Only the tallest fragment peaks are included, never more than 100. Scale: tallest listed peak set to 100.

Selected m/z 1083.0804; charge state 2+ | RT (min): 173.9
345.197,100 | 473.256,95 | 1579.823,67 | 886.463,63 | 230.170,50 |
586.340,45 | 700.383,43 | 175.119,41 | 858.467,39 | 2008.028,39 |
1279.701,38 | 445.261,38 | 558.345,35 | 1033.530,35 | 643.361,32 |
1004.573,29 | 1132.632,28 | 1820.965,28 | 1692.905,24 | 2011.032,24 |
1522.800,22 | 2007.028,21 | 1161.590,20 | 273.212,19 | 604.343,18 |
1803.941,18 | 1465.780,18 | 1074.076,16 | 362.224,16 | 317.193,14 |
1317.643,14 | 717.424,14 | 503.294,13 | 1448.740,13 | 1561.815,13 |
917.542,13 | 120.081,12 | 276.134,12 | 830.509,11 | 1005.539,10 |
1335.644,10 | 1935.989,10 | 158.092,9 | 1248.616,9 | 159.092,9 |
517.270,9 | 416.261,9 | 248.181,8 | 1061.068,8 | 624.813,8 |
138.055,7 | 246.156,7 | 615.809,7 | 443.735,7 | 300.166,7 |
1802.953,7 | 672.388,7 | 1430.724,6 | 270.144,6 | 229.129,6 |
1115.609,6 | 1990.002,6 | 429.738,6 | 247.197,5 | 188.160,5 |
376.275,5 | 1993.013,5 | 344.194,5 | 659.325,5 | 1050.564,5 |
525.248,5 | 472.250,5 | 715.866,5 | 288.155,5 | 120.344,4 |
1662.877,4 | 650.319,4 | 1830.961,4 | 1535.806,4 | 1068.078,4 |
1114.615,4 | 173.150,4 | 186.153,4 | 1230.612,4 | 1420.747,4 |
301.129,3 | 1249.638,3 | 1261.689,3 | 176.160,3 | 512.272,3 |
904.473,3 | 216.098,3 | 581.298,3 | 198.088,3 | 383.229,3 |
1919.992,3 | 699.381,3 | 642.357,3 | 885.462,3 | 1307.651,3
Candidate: (+229.16)-DQLGGWFQSSLLTSVAAR
Est. probability: 99%
Not ruled out: none
PTMs: a TMT 6/10/11-plex tag on the N-terminus; Calculated monoisotopic mass: 2164.1480 Da; Explained intensity: 81%; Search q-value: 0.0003; Residues the ladder does not order: none
Peaks accounted for: y1 = 175.12 | y2 = 246.16 | y3 = 317.19 | y4 = 416.26 | y5 = 503.29 | y6 = 604.34 | y7 = 717.42 | y8 = 830.51 | y9 = 917.54 | y10 = 1004.57 | y11 = 1132.63 | y12 = 1279.70 | y13 = 1465.78 | y14 = 1522.80 | y15 = 1579.82 | y16 = 1692.91 | y17 = 1820.97 | b1 = 345.20 | b2 = 473.26 | b3 = 586.34 | b4 = 643.36 | b5 = 700.38 | b6 = 886.46 | b7 = 1033.53 | b8 = 1161.59 | b9 = 1248.62 | b10 = 1335.64 | b11 = 1448.74 | b12 = 1561.82 | b13 = 1662.88 | b16 = 1919.99 | y1-NH3 = 158.09 | y2-NH3 = 229.13 | y3-NH3 = 300.17 | y11-H2O = 1114.62 | y11-NH3 = 1115.61 | y12-H2O = 1261.69 | y17-H2O = 1802.95 | y17-NH3 = 1803.94 | b9-H2O = 1230.61 | b10-H2O = 1317.64 | b11-H2O = 1430.72 | b15-H2O = 1830.96 | a2 = 445.26 | a3 = 558.35 | a5 = 672.39 | a6 = 858.47 | a7 = 1005.54 | a10 = 1307.65 | a11 = 1420.75 | precursor-H2O 2+ = 1074.08 | int. QS-H2O = 198.09 | int. QS = 216.10 | int. SSL-H2O = 270.14 | int. FQ = 276.13 | int. SSL = 288.16 | int. GGW = 301.13 | immonium F = 120.08 | immonium W = 159.09 | intact tag = 230.17

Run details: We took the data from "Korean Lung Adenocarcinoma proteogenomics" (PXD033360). The material is from Homo sapiens. Sample details: material: lung tissue; clinical group: never-smoker lung adenocarcinoma without EGFR or ALK alteration; extract: tryptic peptides, high-pH reversed-phase fraction, global proteome; fraction: 20. Digest: trypsin. The instrument in this experiment was Q Exactive; ions were fragmented by HCD.